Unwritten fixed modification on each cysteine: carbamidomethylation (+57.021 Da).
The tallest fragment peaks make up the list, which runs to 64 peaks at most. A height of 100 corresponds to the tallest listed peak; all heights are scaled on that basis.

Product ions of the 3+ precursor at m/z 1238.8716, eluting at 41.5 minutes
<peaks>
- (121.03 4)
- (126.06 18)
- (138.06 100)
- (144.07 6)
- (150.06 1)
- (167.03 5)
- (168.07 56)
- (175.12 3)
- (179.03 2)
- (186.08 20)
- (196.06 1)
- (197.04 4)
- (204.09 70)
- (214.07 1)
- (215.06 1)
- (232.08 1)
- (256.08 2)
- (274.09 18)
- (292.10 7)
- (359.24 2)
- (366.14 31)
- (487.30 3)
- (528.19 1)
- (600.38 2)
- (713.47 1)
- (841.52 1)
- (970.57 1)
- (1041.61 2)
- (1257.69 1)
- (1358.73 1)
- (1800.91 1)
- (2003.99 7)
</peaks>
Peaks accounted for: 175.12 is y1 +R | 359.24 is y3 +AI | 487.30 is y4 +Q | 600.38 is y5 +I | 713.47 is y6 +L | 841.52 is y7 +Q | 970.57 is y8 +E | 1041.61 is y9 +A | 1257.69 is y11 +SE | 1358.73 is y12 +T | 138.06 is oxonium HexNAc fragment | 144.07 is oxonium HexNAc fragment | 168.07 is oxonium HexNAc-2H2O | 186.08 is oxonium HexNAc-H2O | 204.09 is oxonium HexNAc | 274.09 is oxonium NeuAc-H2O | 292.10 is oxonium NeuAc | 366.14 is oxonium HexHexNAc | 528.19 is oxonium Hex2HexNAc | 1800.91 is Y0 | 2003.99 is Y1
Candidate: AEN[Glycan:HexNAc4Hex5NeuAc1]QTSEAEQLIQAIR
Match confidence: 0.90
PTMs: an N-glycan of composition HexNAc4Hex5NeuAc1 on N3
Monoisotopic mass: 3713.5784 Da
Precursor mass error: +3.9 ppm
Intensity explained: 89%
Bonds covered: 10 of 15
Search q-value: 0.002
Protein match: Fibrinogen gamma chain (FGG, F6W2Y1)
Position in protein: 76-91
Taxon: Equus caballus
Neutral mass: 3713.593 Da
Order not shown by the fragments: A1-Q4, S6-E7, A14-I15

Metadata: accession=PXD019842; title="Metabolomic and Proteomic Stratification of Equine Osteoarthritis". Species of origin: Equus caballus. Sample details: material: synovial fluid; extract: native (no depletion). The protease used was trypsin. Spectrometer: Q Exactive.